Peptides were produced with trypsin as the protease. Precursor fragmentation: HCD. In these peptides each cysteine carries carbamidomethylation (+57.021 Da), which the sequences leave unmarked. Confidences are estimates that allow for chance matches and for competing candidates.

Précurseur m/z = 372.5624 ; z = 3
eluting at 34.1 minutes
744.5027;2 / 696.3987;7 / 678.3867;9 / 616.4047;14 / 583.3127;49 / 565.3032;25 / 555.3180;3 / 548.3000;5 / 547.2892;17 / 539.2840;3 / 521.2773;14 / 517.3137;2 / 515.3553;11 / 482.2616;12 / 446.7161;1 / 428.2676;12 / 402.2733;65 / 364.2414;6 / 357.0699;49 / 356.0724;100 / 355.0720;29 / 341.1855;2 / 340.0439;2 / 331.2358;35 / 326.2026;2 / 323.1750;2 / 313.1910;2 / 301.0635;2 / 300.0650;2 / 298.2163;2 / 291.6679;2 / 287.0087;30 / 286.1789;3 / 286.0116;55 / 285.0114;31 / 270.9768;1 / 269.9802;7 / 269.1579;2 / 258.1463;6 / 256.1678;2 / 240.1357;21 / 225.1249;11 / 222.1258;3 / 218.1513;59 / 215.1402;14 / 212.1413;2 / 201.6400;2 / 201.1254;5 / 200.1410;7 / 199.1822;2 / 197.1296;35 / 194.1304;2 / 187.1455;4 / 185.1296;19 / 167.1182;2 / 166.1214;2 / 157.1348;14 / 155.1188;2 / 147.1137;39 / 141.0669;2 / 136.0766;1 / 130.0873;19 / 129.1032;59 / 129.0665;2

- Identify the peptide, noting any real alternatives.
  ELEKTLALAK
Confidence: 0.99
Next best: none in contention

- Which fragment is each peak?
  129.1032 → y1-H2O
130.0873 → y1-NH3
147.1137 → y1
166.1214 → y3^2
200.1410 → y2-H2O
201.1254 → y2-NH3
201.6400 → y4^2
215.1402 → a2
218.1513 → y2
225.1249 → b2-H2O
256.1678 → ALA internal
286.1789 → TLA internal
298.2163 → LAL internal
331.2358 → y3
364.2414 → y7-NH3^2
402.2733 → y4
428.2676 → y8-H2O^2
482.2616 → b4-H2O
515.3553 → y5
583.3127 → b5-H2O
616.4047 → y6
696.3987 → b6-H2O
744.5027 → y7

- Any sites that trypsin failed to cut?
  1; cleavage was missed after K4.

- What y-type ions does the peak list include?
  y1, y2, y3, y4, y5, y6 and y7.

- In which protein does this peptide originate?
  LYR motif-containing protein 2 (LYRM2, Q9NU23), residues 78 to 87.